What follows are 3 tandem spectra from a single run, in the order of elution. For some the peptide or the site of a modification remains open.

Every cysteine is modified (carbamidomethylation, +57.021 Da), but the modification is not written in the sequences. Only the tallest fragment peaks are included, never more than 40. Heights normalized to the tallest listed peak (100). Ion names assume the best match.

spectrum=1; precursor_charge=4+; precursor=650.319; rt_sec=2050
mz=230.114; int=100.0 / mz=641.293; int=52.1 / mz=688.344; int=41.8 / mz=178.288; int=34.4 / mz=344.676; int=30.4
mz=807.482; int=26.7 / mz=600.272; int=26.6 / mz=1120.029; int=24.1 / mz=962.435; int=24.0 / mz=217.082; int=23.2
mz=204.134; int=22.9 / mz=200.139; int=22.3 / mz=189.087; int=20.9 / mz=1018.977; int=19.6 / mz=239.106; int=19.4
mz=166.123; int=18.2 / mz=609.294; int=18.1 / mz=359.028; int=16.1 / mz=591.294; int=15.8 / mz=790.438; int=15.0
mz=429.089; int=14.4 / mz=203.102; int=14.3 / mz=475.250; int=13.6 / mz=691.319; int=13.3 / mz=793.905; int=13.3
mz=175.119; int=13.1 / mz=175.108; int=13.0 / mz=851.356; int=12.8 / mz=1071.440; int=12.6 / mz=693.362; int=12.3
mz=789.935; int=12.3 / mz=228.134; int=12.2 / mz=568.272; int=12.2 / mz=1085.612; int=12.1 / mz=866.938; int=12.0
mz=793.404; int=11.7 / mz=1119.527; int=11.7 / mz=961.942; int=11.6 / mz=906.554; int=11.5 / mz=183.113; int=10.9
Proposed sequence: unknown

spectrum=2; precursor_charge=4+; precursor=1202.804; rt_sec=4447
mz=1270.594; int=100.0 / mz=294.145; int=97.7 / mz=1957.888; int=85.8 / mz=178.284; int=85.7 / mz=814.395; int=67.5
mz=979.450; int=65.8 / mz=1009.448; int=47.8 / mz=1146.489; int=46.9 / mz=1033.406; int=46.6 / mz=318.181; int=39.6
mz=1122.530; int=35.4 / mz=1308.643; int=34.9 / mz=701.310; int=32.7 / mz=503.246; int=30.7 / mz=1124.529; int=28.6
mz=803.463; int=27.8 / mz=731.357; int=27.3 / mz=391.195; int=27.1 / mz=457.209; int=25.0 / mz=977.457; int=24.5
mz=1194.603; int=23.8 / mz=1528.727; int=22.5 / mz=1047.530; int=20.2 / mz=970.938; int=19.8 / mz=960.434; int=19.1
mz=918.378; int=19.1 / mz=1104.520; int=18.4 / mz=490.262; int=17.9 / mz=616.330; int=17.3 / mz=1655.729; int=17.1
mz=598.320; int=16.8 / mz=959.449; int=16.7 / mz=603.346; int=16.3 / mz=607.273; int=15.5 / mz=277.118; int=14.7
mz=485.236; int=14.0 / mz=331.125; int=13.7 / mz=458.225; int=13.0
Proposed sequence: unassigned

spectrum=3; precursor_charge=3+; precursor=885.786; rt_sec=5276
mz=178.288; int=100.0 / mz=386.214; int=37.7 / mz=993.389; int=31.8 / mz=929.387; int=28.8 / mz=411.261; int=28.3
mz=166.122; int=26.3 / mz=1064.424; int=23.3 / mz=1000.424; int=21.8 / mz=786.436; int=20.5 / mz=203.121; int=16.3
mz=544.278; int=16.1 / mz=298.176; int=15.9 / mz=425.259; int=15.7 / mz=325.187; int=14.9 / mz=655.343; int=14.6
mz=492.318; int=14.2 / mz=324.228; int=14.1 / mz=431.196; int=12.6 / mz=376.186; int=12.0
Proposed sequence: unknown

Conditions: Species: Escherichia coli. Digestion of the proteins employed trypsin. The instrument used was Orbitrap Fusion Lumos.